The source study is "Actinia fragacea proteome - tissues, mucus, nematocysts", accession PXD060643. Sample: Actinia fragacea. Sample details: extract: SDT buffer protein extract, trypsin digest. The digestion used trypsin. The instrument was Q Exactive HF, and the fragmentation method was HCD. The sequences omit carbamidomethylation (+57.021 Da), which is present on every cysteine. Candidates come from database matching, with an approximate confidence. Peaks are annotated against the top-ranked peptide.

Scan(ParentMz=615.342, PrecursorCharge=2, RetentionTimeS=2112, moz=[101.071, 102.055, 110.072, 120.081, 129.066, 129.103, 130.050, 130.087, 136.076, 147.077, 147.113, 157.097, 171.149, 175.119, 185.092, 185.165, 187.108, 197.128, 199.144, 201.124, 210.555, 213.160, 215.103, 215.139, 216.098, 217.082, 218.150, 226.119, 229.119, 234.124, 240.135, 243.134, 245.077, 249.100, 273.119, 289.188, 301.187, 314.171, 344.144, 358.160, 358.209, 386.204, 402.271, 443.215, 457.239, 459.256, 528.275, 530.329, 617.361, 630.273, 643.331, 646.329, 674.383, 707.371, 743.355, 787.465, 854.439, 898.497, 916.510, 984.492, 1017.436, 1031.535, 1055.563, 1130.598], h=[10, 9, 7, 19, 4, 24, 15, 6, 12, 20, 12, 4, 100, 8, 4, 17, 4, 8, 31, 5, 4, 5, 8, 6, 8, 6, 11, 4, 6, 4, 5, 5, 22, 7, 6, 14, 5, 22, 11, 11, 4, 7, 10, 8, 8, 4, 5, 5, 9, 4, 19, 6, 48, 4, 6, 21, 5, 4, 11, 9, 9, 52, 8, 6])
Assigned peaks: 147.113 y1; 218.150 y2; 289.188 y3; 402.271 y4; 530.329 y5; 617.361 y6; 674.383 y7; 787.465 y8; 916.510 y9; 1031.535 y10; 1130.598 y11; 199.144 b2; 314.171 b3; 443.215 b4; 129.103 y1-18; 130.087 y1-17; 201.124 y2-17; 898.497 y9-18; 171.149 a2; 187.108 int. VD-28; 215.103 int. VD; 215.139 int. EL-28; 216.098 int. SQ; 217.082 int. DE-28; 243.134 int. EL; 245.077 int. DE; 273.119 int. GSQ; 344.144 int. VDE; 358.160 int. DEL; 386.204 int. LGSQ; 101.071 immonium Q; 102.055 immonium E
What it could be:
* VVDELGSQLAAK	99%
Mods: none | Formula: C53H92N14O19 | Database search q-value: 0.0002 | Order taken from the database: none
Probable co-eluting peptide: M(ox)TEFFTTGPGK/2 at m/z 616.29, with 301.187 y3; 358.209 y4; 459.256 y5; 707.371 y7; 854.439 y8